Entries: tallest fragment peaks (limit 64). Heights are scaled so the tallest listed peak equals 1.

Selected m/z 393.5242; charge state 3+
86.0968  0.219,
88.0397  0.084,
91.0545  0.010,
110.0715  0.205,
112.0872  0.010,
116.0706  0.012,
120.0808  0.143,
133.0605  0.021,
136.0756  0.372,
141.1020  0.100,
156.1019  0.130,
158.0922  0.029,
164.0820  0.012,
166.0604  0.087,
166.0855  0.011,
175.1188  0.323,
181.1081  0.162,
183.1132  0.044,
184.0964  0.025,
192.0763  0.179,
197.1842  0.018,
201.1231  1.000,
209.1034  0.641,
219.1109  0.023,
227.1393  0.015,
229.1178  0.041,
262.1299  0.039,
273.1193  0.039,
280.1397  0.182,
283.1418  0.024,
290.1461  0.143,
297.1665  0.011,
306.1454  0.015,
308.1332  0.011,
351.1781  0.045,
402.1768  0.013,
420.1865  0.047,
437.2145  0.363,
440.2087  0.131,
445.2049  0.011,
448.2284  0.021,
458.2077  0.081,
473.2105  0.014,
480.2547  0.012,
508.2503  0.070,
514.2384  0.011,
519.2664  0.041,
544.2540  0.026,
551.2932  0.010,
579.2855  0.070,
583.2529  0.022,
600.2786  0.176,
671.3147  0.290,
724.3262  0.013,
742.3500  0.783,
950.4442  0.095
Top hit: DIAHAAYFDR (confidence 99%)
Chemical formula: C53H75N15O16 | Calculated monoisotopic mass: 1177.5516 Da | Precursor error: -0.7 ppm | Bonds covered: 8 of 9 | Protein match: xanthine dehydrogenase (SMACR_04084, A0A8S8ZLZ7) | Residues: 1142-1151 | Protein's organism: Sordaria macrospora | Neutral mass: 1177.551 Da | Residues whose order the peaks leave open: D1-I2
Peak assignments:
86.0968  0.219 <imm. L/I>,
88.0397  0.084 <a1>,
91.0545  0.010 <unknown>,
110.0715  0.205 <imm. H>,
112.0872  0.010 <imm. R-NH3>,
116.0706  0.012 <unknown>,
120.0808  0.143 <imm. F>,
133.0605  0.021 <unknown>,
136.0756  0.372 <imm. Y>,
141.1020  0.100 <unknown>,
156.1019  0.130 <unknown>,
158.0922  0.029 <y1-NH3>,
164.0820  0.012 <unknown>,
166.0604  0.087 <unknown>,
166.0855  0.011 <unknown>,
175.1188  0.323 <y1>,
181.1081  0.162 <int(AH-CO)>,
183.1132  0.044 <unknown>,
184.0964  0.025 <unknown>,
192.0763  0.179 <unknown>,
197.1842  0.018 <unknown>,
201.1231  1.000 <a2>,
209.1034  0.641 <int(AH)>,
219.1109  0.023 <b4 2+>,
227.1393  0.015 <unknown>,
229.1178  0.041 <b2>,
262.1299  0.039 <unknown>,
273.1193  0.039 <y2-NH3>,
280.1397  0.182 <int(AHA)>,
283.1418  0.024 <unknown>,
290.1461  0.143 <y2>,
297.1665  0.011 <unknown>,
306.1454  0.015 <int(AAY)>,
308.1332  0.011 <unknown>,
351.1781  0.045 <int(AHAA)>,
402.1768  0.013 <unknown>,
420.1865  0.047 <y3-NH3>,
437.2145  0.363 <b4>,
440.2087  0.131 <y7 2+>,
445.2049  0.011 <unknown>,
448.2284  0.021 <unknown>,
458.2077  0.081 <unknown>,
473.2105  0.014 <unknown>,
480.2547  0.012 <a5>,
508.2503  0.070 <b5>,
514.2384  0.011 <unknown>,
519.2664  0.041 <unknown>,
544.2540  0.026 <unknown>,
551.2932  0.010 <a6>,
579.2855  0.070 <b6>,
583.2529  0.022 <y4-NH3>,
600.2786  0.176 <y4>,
671.3147  0.290 <y5>,
724.3262  0.013 <unknown>,
742.3500  0.783 <b7>,
950.4442  0.095 <y8>

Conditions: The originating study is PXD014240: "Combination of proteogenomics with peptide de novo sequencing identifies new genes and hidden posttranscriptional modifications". This one is from Sordaria macrospora. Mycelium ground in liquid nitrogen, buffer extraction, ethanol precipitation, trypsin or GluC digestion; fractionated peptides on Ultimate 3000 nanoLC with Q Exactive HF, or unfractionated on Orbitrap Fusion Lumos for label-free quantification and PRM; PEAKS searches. The sample: strain: R19027 (wild type); genotype: wild type; genome: PRJNA391581; material: mycelium; time: 7 days; medium: BMM liquid medium; method: trypsin digestion, pH 8. The proteins were cleaved with trypsin.